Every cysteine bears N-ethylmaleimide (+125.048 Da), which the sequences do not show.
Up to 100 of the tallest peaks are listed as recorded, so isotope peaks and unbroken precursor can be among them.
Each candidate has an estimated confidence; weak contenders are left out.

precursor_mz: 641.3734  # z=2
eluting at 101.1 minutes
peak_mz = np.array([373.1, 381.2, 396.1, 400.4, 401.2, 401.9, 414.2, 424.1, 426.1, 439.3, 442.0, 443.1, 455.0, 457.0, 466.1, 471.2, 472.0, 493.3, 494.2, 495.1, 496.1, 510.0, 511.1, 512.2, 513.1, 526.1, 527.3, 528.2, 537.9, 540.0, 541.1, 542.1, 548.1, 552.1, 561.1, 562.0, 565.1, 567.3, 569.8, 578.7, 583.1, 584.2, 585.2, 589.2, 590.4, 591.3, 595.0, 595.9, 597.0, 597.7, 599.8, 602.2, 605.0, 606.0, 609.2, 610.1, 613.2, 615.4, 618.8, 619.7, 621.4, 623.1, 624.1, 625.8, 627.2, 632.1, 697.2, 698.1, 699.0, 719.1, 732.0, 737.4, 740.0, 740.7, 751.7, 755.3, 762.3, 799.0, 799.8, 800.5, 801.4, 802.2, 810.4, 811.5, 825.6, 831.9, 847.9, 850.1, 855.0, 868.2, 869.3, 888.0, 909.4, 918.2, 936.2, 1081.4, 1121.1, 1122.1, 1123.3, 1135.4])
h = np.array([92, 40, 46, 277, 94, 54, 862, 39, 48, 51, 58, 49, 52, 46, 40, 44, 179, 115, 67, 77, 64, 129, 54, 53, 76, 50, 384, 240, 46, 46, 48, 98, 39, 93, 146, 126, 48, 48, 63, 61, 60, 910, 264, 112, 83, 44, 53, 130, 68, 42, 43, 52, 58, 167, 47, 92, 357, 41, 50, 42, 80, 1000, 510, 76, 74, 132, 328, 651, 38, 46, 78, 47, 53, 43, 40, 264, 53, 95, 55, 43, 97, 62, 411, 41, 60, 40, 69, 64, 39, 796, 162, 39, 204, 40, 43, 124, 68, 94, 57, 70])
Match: DAGEVLIGIPGLK
Reliability: 99%
Alternative assignments: none in contention
Formula: C58H100N14O18; Theoretical neutral mass: 1280.7340 Da; Error: -1.4 ppm; Explained intensity: 42%; Bonds covered: 7 of 12; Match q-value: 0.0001; Order taken from the database: D1-E4, P10-L12
Marked peaks: 584.2 is y6+ | 414.2 is y4+ | 868.2 is b9+ | 698.1 is b7+ | 810.4 is y8+ | 527.3 is y5+ | 697.2 is y7+ | 755.3 is b8+ | 909.4 is y9+ | 472.0 is b5+ | 869.3 is b9+ 13C | 632.1 is precursor-H2O++ | 373.1 is b4+ | 1135.4 is b12+ | 396.1 is y4-H2O+ | 811.5 is y8+ 13C | 699.0 is b7+ 13C

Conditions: The protease used was trypsin. The mass spectrometer used was Orbitrap Fusion Lumos, with CID as the fragmentation method. Fragments were measured at unit resolution, so match them within 0.5 m/z.